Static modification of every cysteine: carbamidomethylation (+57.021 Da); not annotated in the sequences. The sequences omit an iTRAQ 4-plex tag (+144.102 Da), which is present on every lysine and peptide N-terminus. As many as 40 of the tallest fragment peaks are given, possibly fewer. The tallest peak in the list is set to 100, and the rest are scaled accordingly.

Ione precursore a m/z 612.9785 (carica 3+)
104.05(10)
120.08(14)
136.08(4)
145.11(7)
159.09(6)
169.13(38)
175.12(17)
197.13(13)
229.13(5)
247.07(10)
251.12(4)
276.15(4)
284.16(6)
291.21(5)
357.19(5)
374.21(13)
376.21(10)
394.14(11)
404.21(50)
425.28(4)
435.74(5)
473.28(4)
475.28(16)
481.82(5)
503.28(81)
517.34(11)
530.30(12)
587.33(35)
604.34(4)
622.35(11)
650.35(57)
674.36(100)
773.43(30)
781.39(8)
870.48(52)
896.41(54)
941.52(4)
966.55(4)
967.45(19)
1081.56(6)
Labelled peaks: 104.05: imm M; 120.08: imm F; 145.11: intact tag; 169.13: int PV-CO; 175.12: y1; 197.13: int PV; 229.13: y2-NH3; 247.07: int MD; 276.15: b1; 284.16: int PVS; 357.19: y4-NH3; 374.21: y4; 376.21: a3; 394.14: int FMD; 404.21: b3; 435.74: y10++; 473.28: y5; 475.28: a4; 503.28: b4; 530.30: y6; 587.33: y7; 622.35: a5; 650.35: b5; 674.36: y8; 773.43: y9; 781.39: b6; 870.48: y10; 896.41: b7; 941.52: y11; 967.45: b8
Putative peptide: MGAVFMDAPVSGGVGAAR [99%]
Elemental formula: C76[13C]3H129N22[15N]O23S2
Theoretical neutral mass: 1835.9144 Da
Precursor mass error: -0.4 ppm
Explained intensity: 93%
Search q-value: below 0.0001
Protein match: 3-hydroxyisobutyrate dehydrogenase, mitochondrial (Hibadh, Q99L13)
Protein positions: 149-166
Taxon: Mus musculus
Precursor neutral mass: 1835.914 Da

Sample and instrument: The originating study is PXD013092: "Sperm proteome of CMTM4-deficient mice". The analysed material came from Mus musculus. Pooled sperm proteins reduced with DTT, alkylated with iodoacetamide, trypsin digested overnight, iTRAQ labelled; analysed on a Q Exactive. Conditions of this sample: material: sperm; itraq mix: Cmtm4 knockout and wild type. The digestion used trypsin. Measurements were performed with Q Exactive as the instrument.